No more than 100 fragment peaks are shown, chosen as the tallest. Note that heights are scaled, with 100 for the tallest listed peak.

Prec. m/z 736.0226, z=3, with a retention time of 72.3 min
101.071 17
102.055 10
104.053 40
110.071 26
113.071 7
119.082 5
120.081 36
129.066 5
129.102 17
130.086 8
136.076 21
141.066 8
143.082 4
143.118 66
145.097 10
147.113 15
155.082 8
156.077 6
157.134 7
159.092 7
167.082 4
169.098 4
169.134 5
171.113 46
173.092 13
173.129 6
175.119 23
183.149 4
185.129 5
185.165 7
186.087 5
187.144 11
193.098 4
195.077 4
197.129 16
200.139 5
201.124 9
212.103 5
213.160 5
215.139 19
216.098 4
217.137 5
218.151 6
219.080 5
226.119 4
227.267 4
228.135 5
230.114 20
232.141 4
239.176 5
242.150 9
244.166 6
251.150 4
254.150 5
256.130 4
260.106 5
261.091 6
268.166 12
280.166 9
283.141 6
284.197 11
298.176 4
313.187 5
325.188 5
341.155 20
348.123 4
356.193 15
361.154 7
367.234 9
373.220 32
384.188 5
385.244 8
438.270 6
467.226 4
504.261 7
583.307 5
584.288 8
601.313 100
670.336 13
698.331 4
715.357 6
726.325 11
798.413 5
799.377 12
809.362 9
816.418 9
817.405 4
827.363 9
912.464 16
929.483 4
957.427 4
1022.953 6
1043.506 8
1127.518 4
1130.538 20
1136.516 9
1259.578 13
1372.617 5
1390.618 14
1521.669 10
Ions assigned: none
Possible identities: unassigned

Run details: The protease here was trypsin. These are HCD spectra.